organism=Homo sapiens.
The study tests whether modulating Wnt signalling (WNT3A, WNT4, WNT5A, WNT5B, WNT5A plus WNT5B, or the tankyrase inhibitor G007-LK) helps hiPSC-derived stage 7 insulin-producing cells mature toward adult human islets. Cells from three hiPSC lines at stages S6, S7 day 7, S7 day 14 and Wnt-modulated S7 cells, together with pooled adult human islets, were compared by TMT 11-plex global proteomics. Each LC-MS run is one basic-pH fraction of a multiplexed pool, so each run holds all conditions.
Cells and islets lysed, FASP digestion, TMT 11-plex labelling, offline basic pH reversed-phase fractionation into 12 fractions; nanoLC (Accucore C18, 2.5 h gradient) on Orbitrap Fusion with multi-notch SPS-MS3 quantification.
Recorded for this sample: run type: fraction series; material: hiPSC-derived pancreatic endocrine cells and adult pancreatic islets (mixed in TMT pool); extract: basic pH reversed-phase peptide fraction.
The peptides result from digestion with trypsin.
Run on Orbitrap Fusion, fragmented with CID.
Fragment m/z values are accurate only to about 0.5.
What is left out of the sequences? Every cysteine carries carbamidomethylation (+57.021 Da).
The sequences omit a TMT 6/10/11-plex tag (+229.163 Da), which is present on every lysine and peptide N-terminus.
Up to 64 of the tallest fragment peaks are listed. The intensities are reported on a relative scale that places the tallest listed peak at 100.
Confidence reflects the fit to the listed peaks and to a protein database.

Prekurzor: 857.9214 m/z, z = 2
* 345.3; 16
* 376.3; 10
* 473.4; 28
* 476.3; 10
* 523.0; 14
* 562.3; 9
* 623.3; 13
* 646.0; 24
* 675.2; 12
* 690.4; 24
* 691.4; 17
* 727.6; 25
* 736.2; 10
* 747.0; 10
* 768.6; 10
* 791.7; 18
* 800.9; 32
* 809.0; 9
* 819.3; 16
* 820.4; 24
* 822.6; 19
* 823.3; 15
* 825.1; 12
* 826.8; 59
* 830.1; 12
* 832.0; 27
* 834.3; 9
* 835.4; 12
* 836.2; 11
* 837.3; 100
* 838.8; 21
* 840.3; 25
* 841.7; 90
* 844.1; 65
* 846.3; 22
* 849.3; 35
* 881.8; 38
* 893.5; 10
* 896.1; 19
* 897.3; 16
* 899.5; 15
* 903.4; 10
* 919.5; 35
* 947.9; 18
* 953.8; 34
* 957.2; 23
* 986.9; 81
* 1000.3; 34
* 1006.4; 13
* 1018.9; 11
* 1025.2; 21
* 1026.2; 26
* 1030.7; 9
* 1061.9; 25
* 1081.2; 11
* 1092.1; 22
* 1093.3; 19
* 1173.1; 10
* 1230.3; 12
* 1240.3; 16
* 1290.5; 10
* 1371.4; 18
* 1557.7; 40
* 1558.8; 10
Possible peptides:
1) DMFSGEEFGPLTR (confidence 0.90)
Formula: C73[13C]4H116N17[15N]O24S | Calculated mass: 1713.8235 Da | Mass error: +2.8 ppm | Cleavages seen: 5 of 12 | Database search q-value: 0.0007 | Taxon: Homo sapiens
Peak annotations: y6 690.4, y7 819.3, b1 345.3, b2 476.3, b3 623.3, precursor-H2O 2+ 849.3